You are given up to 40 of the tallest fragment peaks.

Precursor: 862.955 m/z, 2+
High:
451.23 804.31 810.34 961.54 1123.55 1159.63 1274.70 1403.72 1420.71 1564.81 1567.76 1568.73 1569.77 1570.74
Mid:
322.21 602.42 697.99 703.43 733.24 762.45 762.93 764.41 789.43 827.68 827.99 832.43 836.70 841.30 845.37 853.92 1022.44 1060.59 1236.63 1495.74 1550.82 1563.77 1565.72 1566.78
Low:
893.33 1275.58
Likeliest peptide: (+304.21)-PSLTEEVVDEFR
Confidence: 0.99
Theoretical neutral mass: 1723.8953 Da
Explained intensity: 46%
Protein's organism: Streptomyces formicae
Neutral mass: 1723.895 Da
Labelled peaks: 1274.70 (b9), 451.23 (y3), 1403.72 (b10), 961.54 (b6), 1123.55 (y9), 1159.63 (b8), 322.21 (y2), 853.92 (precursor-H2O^2), 1060.59 (b7), 832.43 (b5), 1236.63 (y10), 764.41 (y6), 1550.82 (b11), 602.42 (b3), 1022.44 (y8), 703.43 (b4), 893.33 (y7), 1275.58 (b9 M+1)

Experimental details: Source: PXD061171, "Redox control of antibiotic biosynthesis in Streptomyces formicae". Sample origin: Streptomyces formicae. Recorded for this sample: material: whole-cell biomass; medium: SFM agar; time: 5 days growth. The peptides come from proteins digested with trypsin. Spectra were recorded on Orbitrap Eclipse using CID fragmentation. The fragment scans are low resolution (about ±0.5 m/z).